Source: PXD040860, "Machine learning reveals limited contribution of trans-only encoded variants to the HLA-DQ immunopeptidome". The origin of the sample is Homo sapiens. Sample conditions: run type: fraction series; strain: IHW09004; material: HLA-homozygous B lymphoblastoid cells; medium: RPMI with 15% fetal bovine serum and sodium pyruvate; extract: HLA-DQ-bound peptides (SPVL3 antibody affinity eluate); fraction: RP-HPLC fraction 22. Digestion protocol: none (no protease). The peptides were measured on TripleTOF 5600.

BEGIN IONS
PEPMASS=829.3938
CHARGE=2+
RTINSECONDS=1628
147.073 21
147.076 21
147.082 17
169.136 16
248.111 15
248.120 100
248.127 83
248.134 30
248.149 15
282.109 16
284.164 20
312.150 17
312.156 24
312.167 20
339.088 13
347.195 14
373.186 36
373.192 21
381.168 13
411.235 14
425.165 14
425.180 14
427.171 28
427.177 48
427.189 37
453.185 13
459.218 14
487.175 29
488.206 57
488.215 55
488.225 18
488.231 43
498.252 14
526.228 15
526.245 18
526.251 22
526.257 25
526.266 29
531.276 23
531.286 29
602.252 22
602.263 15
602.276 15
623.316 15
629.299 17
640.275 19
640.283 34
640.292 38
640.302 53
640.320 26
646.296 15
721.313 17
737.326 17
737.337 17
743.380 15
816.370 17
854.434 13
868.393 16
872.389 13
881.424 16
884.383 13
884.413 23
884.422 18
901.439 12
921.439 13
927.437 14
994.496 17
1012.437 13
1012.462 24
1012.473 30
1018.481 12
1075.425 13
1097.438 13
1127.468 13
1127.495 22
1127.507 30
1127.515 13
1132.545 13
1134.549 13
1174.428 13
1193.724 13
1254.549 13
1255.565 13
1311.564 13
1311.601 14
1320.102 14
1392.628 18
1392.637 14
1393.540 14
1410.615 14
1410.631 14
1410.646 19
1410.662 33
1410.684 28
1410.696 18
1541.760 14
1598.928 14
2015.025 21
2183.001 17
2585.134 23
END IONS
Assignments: 147.076 = y1; 248.127 = y2; 284.164 = a3; 312.156 = b3; 347.195 = y3; 373.186 = internal PFQ; 427.177 = b4; 488.215 = internal PFQD; 498.252 = a5; 526.251 = b5; 531.276 = y5; 640.292 = b6; 646.296 = y6; 737.337 = b7; 884.413 = b8; 921.439 = y8; 1012.473 = b9; 1018.481 = y9; 1127.495 = b10; 1132.545 = y10; 1311.601 = b12; 1392.637 = b13-H2O; 1410.646 = b13
Top candidate: DPVDVNPFQDPSVTQ
How sure: secure
Modifications: none
Formula: C72H108N18O27
Bonds covered: 11 of 14
Taxon: Homo sapiens
Stretches of unproven order: D1-V3, P11-S12